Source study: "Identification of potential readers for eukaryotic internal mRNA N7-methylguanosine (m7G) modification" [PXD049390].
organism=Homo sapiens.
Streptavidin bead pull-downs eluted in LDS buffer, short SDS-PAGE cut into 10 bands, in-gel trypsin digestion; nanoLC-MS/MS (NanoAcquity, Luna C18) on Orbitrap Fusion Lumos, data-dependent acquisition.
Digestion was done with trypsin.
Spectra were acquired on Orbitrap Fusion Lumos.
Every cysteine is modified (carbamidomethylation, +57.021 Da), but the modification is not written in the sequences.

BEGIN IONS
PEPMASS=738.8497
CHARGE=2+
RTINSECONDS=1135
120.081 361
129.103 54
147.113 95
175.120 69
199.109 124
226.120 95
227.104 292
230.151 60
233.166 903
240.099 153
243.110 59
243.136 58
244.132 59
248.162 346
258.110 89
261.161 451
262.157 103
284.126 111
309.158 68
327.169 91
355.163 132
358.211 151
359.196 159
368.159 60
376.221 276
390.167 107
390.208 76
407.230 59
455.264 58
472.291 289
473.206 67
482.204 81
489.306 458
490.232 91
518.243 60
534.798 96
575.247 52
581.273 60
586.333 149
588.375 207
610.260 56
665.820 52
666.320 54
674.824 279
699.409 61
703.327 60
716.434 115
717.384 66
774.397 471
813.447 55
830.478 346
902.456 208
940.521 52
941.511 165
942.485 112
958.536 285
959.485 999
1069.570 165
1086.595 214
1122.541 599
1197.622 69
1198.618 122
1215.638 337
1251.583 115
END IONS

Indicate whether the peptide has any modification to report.
Modifications to report: none.

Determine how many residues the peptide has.
14 residues long.

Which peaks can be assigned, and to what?
959.485 is y9 | 1122.541 is y10 | 774.397 is y7 | 472.291 is y4 | 674.824 is y12++ | 902.456 is y8 | 358.211 is y3-NH3 | 586.333 is y5 | 355.163 is b4 | 1251.583 is y11 | 284.126 is internal GPE | 390.167 is internal PEY | 226.120 is b3 | 327.169 is a4 | 175.120 is y1 | 703.327 is y13++ | 243.110 is internal GQG | 455.264 is y4-NH3 | 666.320 is y12-H2O++ iso1 | 665.820 is y12-H2O++ | 575.247 is b6

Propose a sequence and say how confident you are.
AGPEYGQGMNPISR
Conf.: 0.99
Alternatives: none
Another precursor seems to contribute: FLEQQNQVLQTK [z=2] - 147.113 is y1 | 248.162 is y2 | 261.161 is b2 | 376.221 is y3 | 489.306 is y4 | 588.375 is y5 | 716.434 is y6 | 830.478 is y7 | 958.536 is y8 | 1086.595 is y9 | 1215.638 is y10